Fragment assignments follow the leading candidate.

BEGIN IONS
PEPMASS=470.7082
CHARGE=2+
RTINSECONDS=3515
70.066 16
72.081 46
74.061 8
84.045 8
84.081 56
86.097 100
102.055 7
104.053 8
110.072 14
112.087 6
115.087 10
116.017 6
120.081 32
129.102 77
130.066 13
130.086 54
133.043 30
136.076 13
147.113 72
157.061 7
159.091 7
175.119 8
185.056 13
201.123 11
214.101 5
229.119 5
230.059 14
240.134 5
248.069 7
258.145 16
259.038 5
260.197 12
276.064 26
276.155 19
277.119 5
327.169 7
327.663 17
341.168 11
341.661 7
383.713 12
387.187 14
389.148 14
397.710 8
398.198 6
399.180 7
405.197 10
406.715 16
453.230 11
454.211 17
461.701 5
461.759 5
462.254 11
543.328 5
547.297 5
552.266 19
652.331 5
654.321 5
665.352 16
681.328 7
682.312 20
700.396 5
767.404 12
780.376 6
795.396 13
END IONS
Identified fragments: 147.113 is y1, 276.155 is y2, 405.197 is y3, 552.266 is y4, 665.352 is y5, 780.376 is y6, 276.064 is b2, 389.148 is b3, 129.102 is y1-H2O, 130.086 is y1-NH3, 258.145 is y2-H2O, 387.187 is y3-H2O, 133.043 is a1, 248.069 is a2, 461.701 is parent-H2O++, 201.123 is int(DL-CO), 229.119 is int(DL), 277.119 is int(FE), 84.045 is imm E-H2O, 84.081 is imm K-NH3, 86.097 is imm L/I, 102.055 is imm E, 120.081 is imm F
Candidates: {"C(cam)DLFEEK": "99%"}
Formula: C40H61N9O15S
Error: +1.1 ppm
Cleavages seen: 6 of 6
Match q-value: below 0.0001
From protein: T-complex protein 1 subunit eta (NEMVEDRAFT_v1g238513, A7RIF0)
Protein's organism: Nematostella vectensis
Precursor neutral mass: 939.402 Da
Order not fixed by the main ion series: none

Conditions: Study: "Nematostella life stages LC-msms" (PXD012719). Species sampled: Nematostella vectensis. Digestion of the proteins employed trypsin. Data were collected with HCD fragmentation on Q Exactive.